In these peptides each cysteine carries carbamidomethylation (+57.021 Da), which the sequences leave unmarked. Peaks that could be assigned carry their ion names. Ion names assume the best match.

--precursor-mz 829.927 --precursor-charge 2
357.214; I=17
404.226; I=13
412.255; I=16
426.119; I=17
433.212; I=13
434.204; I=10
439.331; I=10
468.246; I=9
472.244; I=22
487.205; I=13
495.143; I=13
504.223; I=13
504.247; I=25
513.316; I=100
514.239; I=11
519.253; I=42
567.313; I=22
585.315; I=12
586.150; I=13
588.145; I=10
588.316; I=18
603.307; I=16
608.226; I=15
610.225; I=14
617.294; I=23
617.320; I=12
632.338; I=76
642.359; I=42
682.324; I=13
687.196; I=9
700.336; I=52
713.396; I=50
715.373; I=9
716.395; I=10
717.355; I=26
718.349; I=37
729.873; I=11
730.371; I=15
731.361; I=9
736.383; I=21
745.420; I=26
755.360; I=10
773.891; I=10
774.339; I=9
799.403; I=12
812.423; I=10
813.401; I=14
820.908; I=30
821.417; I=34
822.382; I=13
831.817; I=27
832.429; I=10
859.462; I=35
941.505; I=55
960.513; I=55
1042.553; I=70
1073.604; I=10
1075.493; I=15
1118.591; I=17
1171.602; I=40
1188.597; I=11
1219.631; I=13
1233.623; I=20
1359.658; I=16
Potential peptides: unidentified

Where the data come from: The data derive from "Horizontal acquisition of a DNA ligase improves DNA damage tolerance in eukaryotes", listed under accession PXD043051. The sample material stems from Adineta vaga. Sample conditions: material: whole animal soluble protein extract. Digestion protease: trypsin. Analysis was carried out on timsTOF Pro.